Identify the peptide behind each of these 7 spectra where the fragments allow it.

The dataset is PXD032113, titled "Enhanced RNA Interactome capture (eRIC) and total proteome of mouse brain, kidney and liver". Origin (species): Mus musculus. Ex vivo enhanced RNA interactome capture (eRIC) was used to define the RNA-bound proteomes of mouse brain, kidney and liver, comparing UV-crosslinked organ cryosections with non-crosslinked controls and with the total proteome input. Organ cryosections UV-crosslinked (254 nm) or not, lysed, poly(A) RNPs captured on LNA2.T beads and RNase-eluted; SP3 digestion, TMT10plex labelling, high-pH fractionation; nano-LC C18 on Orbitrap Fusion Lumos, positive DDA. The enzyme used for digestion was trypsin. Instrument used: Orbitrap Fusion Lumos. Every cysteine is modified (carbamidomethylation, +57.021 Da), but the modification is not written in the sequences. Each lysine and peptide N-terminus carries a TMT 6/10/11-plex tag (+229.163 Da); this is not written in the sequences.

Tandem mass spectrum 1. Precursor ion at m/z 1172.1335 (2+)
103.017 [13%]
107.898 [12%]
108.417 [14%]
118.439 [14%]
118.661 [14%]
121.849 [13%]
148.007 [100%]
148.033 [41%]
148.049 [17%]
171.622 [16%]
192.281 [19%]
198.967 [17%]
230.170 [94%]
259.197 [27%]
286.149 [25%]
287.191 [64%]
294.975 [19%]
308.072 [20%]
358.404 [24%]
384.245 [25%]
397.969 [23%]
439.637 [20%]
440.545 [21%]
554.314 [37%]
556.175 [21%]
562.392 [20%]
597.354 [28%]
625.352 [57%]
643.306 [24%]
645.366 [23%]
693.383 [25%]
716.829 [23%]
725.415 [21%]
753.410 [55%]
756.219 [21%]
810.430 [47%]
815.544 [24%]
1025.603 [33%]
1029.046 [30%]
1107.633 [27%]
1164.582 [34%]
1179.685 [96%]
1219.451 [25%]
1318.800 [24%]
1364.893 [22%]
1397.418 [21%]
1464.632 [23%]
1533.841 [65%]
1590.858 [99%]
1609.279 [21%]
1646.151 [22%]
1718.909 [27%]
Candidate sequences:
1. GPP[Oxidation]GAQGPP[Oxidation]GSPGPLGIAGLTGAR (very weak)
Peaks accounted for: cleaved tag at 230.170; a1 at 259.197; y3-NH3 at 286.149; b1 at 287.191; b2 at 384.245; b4 at 554.314; a5 at 597.354; b5 at 625.352; y7 at 645.366; a6 at 725.415; b6 at 753.410; b7 at 810.430; y11 at 1025.603; y23 2+ at 1029.046; b11 at 1164.582; y13 at 1179.685; y17 at 1533.841; y18 at 1590.858; y19 at 1718.909

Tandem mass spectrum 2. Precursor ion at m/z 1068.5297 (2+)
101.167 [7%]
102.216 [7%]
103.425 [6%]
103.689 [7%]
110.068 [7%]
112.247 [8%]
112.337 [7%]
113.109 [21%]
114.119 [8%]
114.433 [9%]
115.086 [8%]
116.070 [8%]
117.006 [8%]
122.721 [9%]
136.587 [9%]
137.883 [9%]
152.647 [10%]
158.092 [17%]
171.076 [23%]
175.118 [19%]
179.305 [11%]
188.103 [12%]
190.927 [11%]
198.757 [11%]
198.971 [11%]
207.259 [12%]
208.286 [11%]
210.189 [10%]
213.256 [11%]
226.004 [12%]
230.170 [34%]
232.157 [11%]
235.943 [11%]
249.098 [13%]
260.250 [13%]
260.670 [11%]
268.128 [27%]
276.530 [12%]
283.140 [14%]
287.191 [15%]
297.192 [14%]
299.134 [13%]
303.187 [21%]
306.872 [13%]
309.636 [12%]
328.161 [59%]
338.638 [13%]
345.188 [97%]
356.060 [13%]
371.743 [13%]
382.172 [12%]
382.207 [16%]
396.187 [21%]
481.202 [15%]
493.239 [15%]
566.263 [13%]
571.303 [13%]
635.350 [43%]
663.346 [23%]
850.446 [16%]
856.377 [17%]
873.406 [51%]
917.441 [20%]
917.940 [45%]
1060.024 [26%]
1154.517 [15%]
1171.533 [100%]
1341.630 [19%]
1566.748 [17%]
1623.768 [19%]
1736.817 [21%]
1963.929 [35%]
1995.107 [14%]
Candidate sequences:
1. GP[Oxidation]P[Oxidation]GPQGLP[Oxidation]GQP[Oxidation]GTAGEP[Oxidation]GR (very weak)
Peaks accounted for: y1-NH3 at 158.092; y1 at 175.118; cleaved tag at 230.170; int P[Oxidation]GP at 268.128; int GPQ at 283.140; b1 at 287.191; int P[Oxidation]GQ at 299.134; y3-NH3 at 328.161; y3 at 345.188; int P[Oxidation]GPQ at 396.187; y9-NH3 at 856.377; y9 at 873.406; prec-NH3 2+ at 1060.024; y12 at 1171.533; y14 at 1341.630; y16 at 1566.748; y17 at 1623.768; y18 at 1736.817

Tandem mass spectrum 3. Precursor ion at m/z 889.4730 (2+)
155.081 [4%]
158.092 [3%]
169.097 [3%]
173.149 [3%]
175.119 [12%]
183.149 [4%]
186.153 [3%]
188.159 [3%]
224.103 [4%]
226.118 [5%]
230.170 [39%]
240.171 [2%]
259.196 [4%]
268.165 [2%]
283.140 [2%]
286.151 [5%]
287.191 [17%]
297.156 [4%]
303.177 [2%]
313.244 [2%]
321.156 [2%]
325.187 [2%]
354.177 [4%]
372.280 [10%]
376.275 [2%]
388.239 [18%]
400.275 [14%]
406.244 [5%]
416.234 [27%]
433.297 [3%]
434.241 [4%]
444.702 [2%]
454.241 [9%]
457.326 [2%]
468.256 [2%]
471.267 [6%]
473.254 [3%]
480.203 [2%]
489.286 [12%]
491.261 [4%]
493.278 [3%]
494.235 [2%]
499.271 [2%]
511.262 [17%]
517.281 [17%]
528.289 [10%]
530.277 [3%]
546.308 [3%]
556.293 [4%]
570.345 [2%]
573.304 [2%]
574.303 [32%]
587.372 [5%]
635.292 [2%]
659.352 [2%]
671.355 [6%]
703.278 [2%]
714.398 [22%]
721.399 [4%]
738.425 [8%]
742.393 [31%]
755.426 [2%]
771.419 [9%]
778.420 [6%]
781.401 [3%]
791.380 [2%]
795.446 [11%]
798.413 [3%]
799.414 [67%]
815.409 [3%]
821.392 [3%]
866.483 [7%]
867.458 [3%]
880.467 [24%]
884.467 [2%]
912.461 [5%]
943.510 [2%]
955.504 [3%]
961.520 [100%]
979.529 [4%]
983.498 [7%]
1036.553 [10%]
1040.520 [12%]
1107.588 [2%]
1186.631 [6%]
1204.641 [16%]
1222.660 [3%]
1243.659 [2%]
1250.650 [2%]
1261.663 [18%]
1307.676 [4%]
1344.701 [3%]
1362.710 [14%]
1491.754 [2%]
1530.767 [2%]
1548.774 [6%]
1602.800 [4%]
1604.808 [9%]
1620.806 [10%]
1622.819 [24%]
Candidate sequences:
1. GETGPAGP[Oxidation]AGPIGPAGAR (strong)
Bond coverage: 14 of 17
Protein: Collagen alpha-1(I) chain (Col1a1, P11087)
Location: 1056-1073
Peaks accounted for: int GP at 155.081; y1-NH3 at 158.092; int PA at 169.097; y1 at 175.119; int GPA at 226.118; cleaved tag at 230.170; a1 at 259.196; int GPI at 268.165; int GPAG at 283.140; y3-NH3 at 286.151; b1 at 287.191; int PAGA at 297.156; y3 at 303.177; int GPIG at 325.187; a2 at 388.239; b2 at 416.234; y5-NH3 at 454.241; y5 at 471.267; a3 at 489.286; int PIGPAG at 493.278; b3-H2O at 499.271; y6-NH3 at 511.262; b3 at 517.281; y6 at 528.289; a4 at 546.308; b4-H2O at 556.293; b4 at 574.303; b5 at 671.355; a6 at 714.398; y8-NH3 at 721.399; y8 at 738.425; b6 at 742.393; a7 at 771.419; y9-NH3 at 778.420; b7-H2O at 781.401; y9 at 795.446; b7 at 799.414; y10 at 866.483; prec-H2O 2+ at 880.467; a8 at 884.467; b8 at 912.461; a9 at 955.504; y11 at 979.529; b9 at 983.498; y12 at 1036.553; b10 at 1040.520; y13 at 1107.588; y14 at 1204.641; a12 at 1222.660; b12 at 1250.650; y15 at 1261.663; b13 at 1307.676; y16-H2O at 1344.701; y16 at 1362.710; y17 at 1491.754

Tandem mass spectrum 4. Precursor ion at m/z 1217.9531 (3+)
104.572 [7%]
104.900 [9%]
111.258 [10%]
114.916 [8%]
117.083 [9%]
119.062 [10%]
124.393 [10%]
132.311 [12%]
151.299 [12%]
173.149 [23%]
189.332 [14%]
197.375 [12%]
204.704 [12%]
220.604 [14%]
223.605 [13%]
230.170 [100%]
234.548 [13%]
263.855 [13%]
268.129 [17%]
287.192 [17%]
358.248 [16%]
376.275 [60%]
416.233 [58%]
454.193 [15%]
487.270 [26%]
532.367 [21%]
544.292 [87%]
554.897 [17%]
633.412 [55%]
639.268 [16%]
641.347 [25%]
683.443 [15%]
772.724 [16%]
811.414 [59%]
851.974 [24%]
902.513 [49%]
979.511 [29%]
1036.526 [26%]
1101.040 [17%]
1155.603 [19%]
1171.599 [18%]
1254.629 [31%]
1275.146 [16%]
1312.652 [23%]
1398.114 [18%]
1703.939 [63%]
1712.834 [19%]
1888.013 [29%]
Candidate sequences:
1. GEAGPP[Oxidation]GPAGFAGPP[Oxidation]GADGQP[Oxidation]GAKGEP[Oxidation]GDTGVK (very weak)
2. GEAGPP[Oxidation]GPAGFAGP[Oxidation]P[Oxidation]GADGQP[Oxidation]GAKGEPGDTGVK (very weak)
Peaks accounted for, taking the likeliest candidate: cleaved tag at 230.170; int GPP[Oxidation] at 268.129; b1 at 287.192; y1 at 376.275; b2 at 416.233; int PP[Oxidation]GAD at 454.193; b3 at 487.270; y3 at 532.367; b4 at 544.292; y4 at 633.412; b5 at 641.347; b7 at 811.414; y13 2+ at 851.974; b9 at 979.511; b10 at 1036.526; b12 at 1254.629; y15 at 1888.013

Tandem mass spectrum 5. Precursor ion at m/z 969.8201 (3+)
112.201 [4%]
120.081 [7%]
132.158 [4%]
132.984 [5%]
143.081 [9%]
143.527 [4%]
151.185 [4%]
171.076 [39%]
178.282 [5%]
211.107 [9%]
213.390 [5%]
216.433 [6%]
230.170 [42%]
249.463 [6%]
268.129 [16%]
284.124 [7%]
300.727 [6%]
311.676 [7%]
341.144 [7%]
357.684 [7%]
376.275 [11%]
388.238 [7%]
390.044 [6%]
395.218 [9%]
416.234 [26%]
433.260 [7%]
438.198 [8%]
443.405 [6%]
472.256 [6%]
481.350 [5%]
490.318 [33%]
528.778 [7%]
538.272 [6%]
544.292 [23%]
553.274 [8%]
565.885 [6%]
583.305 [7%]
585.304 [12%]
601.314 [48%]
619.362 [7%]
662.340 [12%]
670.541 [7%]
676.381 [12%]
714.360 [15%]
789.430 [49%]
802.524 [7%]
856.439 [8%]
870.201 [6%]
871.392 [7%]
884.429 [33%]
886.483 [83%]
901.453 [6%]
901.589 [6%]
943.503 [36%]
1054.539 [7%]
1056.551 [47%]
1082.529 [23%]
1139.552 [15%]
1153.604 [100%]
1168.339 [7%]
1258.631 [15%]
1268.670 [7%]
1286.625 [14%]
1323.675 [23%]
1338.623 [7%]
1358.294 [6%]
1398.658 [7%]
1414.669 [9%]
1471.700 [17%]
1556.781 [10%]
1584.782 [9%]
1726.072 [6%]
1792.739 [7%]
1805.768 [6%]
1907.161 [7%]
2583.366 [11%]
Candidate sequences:
1. GEQGP[Oxidation]P[Oxidation]GPTGFQGLP[Oxidation]GPP[Oxidation]GPP[Oxidation]GEGGK (moderate)
Peaks accounted for: F immonium at 120.081; int GP[Oxidation]-CO at 143.081; int GP[Oxidation] at 171.076; int PP[Oxidation] at 211.107; cleaved tag at 230.170; int P[Oxidation]GP at 268.129; int GP[Oxidation]P[Oxidation] at 284.124; int GP[Oxidation]P[Oxidation]G at 341.144; y1 at 376.275; a2 at 388.238; y6 2+ at 395.218; b2 at 416.234; int P[Oxidation]GPP[Oxidation]G at 438.198; y8 2+ at 472.256; y3 at 490.318; y9 2+ at 528.778; b3 at 544.292; b4-H2O at 583.305; b4 at 601.314; y4 at 619.362; y12 2+ at 662.340; y5 at 676.381; b5 at 714.360; y6 at 789.430; a7 at 856.439; b7 at 884.429; y7 at 886.483; y8 at 943.503; a9 at 1054.539; y9 at 1056.551; b9 at 1082.529; b10 at 1139.552; y10 at 1153.604; a11 at 1258.631; b11 at 1286.625; y12 at 1323.675; b12 at 1414.669; b13 at 1471.700; a14 at 1556.781; b14 at 1584.782

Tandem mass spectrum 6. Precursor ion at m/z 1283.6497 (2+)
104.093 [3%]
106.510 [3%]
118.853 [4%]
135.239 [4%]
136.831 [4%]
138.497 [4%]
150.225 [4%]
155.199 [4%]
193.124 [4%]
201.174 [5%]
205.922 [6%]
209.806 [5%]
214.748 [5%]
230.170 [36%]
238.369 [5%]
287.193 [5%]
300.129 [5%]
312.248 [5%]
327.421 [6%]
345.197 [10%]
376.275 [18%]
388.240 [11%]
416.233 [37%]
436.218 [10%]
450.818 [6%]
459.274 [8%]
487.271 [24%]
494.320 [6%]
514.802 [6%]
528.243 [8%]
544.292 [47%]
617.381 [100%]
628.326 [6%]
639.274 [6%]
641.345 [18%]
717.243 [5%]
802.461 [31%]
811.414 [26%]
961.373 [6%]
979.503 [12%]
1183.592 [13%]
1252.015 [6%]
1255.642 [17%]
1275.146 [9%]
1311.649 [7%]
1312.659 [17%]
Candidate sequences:
1. GEAGPP[Oxidation]GPAGFAGPP[Oxidation]GADGQP[Oxidation]GAK (moderate)
Peaks accounted for: cleaved tag at 230.170; b1 at 287.193; y1 at 376.275; a2 at 388.240; b2 at 416.233; int PP[Oxidation]GPA at 436.218; a3 at 459.274; b3 at 487.271; b4 at 544.292; y4 at 617.381; b5 at 641.345; y6 at 802.461; b7 at 811.414; b9 at 979.503; b11 at 1183.592; y11 at 1255.642; prec-NH3 2+ at 1275.146; b13 at 1311.649; y12 at 1312.659

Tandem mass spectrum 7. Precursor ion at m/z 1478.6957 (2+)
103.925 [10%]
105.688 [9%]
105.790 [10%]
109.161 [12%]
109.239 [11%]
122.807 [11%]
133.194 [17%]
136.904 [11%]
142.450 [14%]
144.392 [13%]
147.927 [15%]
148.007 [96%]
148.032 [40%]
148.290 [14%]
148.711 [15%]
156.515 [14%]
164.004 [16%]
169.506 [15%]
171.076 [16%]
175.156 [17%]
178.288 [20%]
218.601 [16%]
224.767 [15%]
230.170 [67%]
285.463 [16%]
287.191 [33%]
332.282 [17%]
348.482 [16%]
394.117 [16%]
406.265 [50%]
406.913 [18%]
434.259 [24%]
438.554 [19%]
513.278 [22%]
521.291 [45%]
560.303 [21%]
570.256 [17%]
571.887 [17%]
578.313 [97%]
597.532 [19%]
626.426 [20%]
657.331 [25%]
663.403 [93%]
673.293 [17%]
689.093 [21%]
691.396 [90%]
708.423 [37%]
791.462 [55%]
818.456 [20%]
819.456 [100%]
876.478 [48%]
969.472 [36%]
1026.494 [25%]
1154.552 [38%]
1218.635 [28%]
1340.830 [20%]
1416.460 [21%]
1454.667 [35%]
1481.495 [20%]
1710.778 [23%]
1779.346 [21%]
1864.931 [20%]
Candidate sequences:
1. GFSGLQGP[Oxidation]P[Oxidation]GSP[Oxidation]GSP[Oxidation]GEQGPSGASGP[Oxidation]AGPR (very weak)
2. GFSGLQGP[Oxidation]P[Oxidation]GSP[Oxidation]GSP[Oxidation]GEQGPSGASGPAGP[Oxidation]R (very weak)
Peaks accounted for, taking the likeliest candidate: cleaved tag at 230.170; b1 at 287.191; a2 at 406.265; b2 at 434.259; y5 at 513.278; b3 at 521.291; b4-H2O at 560.303; b4 at 578.313; y7 at 657.331; a5 at 663.403; b5 at 691.396; a6 at 791.462; b6 at 819.456; b7 at 876.478; y11 at 969.472; y12 at 1026.494; y13 at 1154.552; y19 at 1710.778